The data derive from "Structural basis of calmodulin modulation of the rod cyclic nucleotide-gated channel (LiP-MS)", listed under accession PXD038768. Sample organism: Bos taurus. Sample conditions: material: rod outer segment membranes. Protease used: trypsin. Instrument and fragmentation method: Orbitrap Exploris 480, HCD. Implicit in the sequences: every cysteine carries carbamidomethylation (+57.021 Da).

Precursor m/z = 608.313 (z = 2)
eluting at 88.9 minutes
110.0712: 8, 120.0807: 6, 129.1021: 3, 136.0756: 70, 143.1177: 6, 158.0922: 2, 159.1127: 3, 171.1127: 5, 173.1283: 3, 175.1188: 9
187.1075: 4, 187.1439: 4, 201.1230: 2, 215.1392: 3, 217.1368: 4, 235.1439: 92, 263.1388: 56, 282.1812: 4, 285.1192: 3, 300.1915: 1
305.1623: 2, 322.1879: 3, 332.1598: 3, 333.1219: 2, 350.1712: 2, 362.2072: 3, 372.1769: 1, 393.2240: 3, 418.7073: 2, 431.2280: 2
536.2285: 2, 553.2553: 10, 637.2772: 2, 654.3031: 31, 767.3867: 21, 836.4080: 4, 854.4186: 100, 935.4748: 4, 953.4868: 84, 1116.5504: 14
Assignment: VYVSLTCAFR
Certainty: 99%
Alternatives: none found
Share of listed intensity explained: 95% | Observed mass: 1214.611 Da
Interpreted peaks:
y1+ 175.1188
y2+ 322.1879
y3+ 393.2240
y4+ 553.2553
y5+ 654.3031
y6+ 767.3867
y7+ 854.4186
y8+ 953.4868
y9+ 1116.5504
b2+ 263.1388
b3+ 362.2072
y1-NH3+ 158.0922
y2-NH3+ 305.1623
y4-NH3+ 536.2285
y5-NH3+ 637.2772
y7-H2O+ 836.4080
y7-H2O++ 418.7073
y8-H2O+ 935.4748
b4-H2O+ 431.2280
a2+ 235.1439
internal-VS-CO 159.1127
internal-SL-CO 173.1283
internal-VS 187.1075
internal-LT-CO 187.1439
internal-SL 201.1230
internal-LT 215.1392
internal-VSL-H2O 282.1812
internal-VSL 300.1915
internal-YVS-H2O 332.1598
internal-TCA 333.1219
internal-YVS 350.1712
F immonium 120.0807
Y immonium 136.0756